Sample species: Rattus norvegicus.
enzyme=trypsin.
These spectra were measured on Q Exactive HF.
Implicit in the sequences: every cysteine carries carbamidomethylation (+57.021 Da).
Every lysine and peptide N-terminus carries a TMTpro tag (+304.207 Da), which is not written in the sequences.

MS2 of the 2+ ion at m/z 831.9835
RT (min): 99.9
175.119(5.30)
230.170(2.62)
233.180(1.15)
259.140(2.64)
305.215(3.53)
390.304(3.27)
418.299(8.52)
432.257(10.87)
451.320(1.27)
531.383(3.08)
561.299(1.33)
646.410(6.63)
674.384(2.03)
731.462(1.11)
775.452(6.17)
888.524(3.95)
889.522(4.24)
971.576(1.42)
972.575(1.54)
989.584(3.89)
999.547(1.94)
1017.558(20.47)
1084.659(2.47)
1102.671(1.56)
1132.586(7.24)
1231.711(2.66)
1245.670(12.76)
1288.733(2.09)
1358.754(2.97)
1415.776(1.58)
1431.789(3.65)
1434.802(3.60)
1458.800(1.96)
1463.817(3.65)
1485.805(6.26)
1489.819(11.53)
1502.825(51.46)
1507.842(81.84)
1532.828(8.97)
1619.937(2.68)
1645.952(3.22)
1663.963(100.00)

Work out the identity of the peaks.
y1+ 175.119, y2-NH3+ 259.140, whole tag 305.215, a1+ 390.304, b1+ 418.299, y4+ 432.257, b2+ 531.383, y5+ 561.299, b3+ 646.410, y6+ 674.384, b4+ 775.452, b6-H2O+ 971.576, b6-H2O+ isotope 972.575, b6+ 989.584, y9-H2O+ 999.547, y9+ 1017.558, b7-H2O+ 1084.659, b7+ 1102.671, y10+ 1132.586, b8+ 1231.711, y11+ 1245.670, b9+ 1288.733

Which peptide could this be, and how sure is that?
LLDELTLEGVTR
Est. probability: 0.99

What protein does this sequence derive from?
NAD-dependent protein deacetylase sirtuin-2 (Sirt2, Q5RJQ4), residues 21 to 32.